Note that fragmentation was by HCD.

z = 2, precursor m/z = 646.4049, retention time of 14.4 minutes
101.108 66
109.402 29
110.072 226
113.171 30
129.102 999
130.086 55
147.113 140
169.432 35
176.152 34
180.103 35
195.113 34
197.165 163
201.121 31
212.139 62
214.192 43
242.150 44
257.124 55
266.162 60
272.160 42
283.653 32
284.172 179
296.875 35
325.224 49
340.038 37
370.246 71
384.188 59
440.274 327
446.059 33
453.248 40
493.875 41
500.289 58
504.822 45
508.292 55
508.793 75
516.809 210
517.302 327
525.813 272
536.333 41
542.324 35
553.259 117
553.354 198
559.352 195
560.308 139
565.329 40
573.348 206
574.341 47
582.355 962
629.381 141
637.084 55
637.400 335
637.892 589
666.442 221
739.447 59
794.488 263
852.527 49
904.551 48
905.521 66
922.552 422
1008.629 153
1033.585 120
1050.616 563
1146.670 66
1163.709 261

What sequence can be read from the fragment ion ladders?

The 2+ precursor ion, m/z 646.4049, has neutral mass 1290.795 Da.

The y-ion series, read from the C-terminus, with a start of 19.018 (water plus a proton):
y1 147.113: +128.095 = K
y2 284.172: +137.059 = H
y3 440.274: +156.102 = R
y4 553.354: +113.080 = L/I
y5 666.442: +113.088 = L/I
y6 794.488: +128.046 = Q
y7 922.552: +128.064 = Q
y8 1050.616: +128.064 = Q
y9 1163.709: +113.093 = L/I
From the final y ion to the whole peptide (MH+): 128.09 = K

b fragments, read from the N-terminus, starting with one proton (1.007):
b ion 370.246: +369.239 = unidentified residues
b ion 739.447: +369.201 = unidentified residues
b ion 852.527: +113.080 = L/I
b ion 1008.629: +156.102 = R
Spacing between the final b ion and MH+ minus water: 265.16 = possibly H + K (order not shown)

The peptide in the match is KIQQQIIRHK, at 1290.788 Da by calculation. Note that the steps do not separate L from I.

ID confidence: 0.99
Fragment ions:
m/z 101.108: a1
m/z 110.072: immonium H
m/z 129.102: y1-H2O
m/z 130.086: y1-NH3
m/z 147.113: y1
m/z 214.192: a2
m/z 242.150: IQ internal
m/z 257.124: QQ internal
m/z 266.162: y2-H2O
m/z 284.172: y2
m/z 370.246: b3
m/z 440.274: y3
m/z 504.822: b8++
m/z 517.302: y8-NH3++
m/z 525.813: y8++
m/z 536.333: y4-NH3
m/z 553.354: y4
m/z 573.348: b9++
m/z 582.355: y9++
m/z 637.400: precursor-H2O++
m/z 637.892: precursor-NH3++
m/z 666.442: y5
m/z 739.447: b6
m/z 794.488: y6
m/z 852.527: b7
m/z 905.521: y7-NH3
m/z 922.552: y7
m/z 1008.629: b8
m/z 1033.585: y8-NH3
m/z 1050.616: y8
m/z 1146.670: y9-NH3
m/z 1163.709: y9